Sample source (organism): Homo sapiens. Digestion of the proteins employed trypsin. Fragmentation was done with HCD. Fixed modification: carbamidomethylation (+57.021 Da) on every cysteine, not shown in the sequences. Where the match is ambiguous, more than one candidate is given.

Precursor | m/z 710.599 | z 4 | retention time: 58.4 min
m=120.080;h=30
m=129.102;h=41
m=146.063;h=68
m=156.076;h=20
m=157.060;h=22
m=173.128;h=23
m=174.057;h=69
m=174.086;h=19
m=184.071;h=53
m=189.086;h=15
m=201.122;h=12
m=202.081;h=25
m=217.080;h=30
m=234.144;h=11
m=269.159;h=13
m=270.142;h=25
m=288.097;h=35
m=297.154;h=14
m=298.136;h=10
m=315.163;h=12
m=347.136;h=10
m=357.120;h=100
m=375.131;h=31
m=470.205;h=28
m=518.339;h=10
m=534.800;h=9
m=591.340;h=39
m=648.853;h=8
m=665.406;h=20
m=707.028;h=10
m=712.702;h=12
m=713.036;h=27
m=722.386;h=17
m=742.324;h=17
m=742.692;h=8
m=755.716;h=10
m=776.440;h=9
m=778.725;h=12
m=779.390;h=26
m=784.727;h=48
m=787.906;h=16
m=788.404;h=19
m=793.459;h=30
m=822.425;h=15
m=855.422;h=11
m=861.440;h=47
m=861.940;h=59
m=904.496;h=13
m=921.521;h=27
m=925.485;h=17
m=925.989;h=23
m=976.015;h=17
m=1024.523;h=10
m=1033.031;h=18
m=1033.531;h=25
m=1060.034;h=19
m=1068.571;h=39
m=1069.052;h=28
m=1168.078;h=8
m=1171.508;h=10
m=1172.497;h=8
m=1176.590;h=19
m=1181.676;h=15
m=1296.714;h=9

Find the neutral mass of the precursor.
Taking the proton mass 1.00728 off the m/z and then multiplying by 4 gives 2838.367 Da.

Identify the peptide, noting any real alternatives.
{"[+42.0106]-MNSLSEANTKFMFDLFQQFRKSK": "very high"}

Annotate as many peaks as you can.
120.080 = immonium F, 129.102 = y1-H2O, 146.063 = a1, 173.128 = int SL-CO, 174.057 = b1, 174.086 = int NS-CO, 184.071 = int NS-H2O, 189.086 = int SE-CO, 201.122 = int SL, 202.081 = int NS, 217.080 = int SE, 234.144 = y2, 288.097 = b2, 297.154 = int NSL-H2O, 315.163 = int NSL, 347.136 = a3, 357.120 = b3-H2O, 375.131 = b3, 470.205 = b4-H2O, 518.339 = y4, 534.800 = y8++, 591.340 = y9++, 648.853 = y10++, 665.406 = y5, 712.702 = y17+++, 713.036 = y17+++ 13C, 722.386 = y11++, 755.716 = y18+++, 776.440 = y6-NH3, 779.390 = y12-NH3++, 784.727 = y19+++, 787.906 = y12++, 788.404 = y12++ 13C, 793.459 = y6, 822.425 = y20+++, 861.440 = y13++, 861.940 = y13++ 13C, 904.496 = y7-NH3, 921.521 = y7, 925.485 = y14++, 925.989 = y14++ 13C, 976.015 = y15++, 1024.523 = y16-NH3++, 1033.031 = y16++, 1033.531 = y16++ 13C, 1060.034 = y17-NH3++, 1168.078 = y19-NH3++, 1176.590 = y19++, 1181.676 = y9

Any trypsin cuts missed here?
The enzyme failed to cut after K10, R20 and K21, giving a count of 3.

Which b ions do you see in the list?
b1, b2 and b3.